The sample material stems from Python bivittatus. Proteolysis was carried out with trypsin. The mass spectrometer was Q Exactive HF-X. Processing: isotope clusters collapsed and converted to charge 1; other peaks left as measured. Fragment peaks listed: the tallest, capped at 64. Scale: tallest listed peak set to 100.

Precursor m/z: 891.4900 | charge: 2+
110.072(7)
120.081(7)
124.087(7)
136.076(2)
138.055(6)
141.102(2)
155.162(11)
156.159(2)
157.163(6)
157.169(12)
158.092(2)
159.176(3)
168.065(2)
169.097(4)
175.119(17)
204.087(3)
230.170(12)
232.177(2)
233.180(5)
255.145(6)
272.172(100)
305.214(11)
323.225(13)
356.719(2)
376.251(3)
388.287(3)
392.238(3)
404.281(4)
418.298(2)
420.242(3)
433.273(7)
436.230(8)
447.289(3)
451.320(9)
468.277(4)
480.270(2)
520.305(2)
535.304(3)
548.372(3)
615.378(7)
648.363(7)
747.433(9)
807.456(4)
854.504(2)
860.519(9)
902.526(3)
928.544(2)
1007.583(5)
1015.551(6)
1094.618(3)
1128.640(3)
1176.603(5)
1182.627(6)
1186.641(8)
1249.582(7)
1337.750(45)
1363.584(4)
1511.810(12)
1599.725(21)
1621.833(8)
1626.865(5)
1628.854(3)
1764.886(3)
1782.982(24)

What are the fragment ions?
175.119 y(1) | 272.172 y(2) | 433.273 b(1) | 520.305 b(2) | 648.363 b(3) | 747.433 b(4) | 860.519 b(5) | 1007.583 b(6) | 1094.618 b(7) | 158.092 y(1)-NH3 | 255.145 y(2)-NH3 | 120.081 immonium F | 305.214 tag ion

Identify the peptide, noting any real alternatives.
[TMTpro]-QSQVLFSVTTDPR
Confidence: 99%

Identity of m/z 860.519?
What appears at m/z 860.519 is b(5), namely the first 5 residues (QSQVL), charge 1+.

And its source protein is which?
Chondroitin sulfate proteoglycan 4 (CSPG4, A0A9F5J2Q9), residues 478 to 490.

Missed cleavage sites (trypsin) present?
The peptide contains none.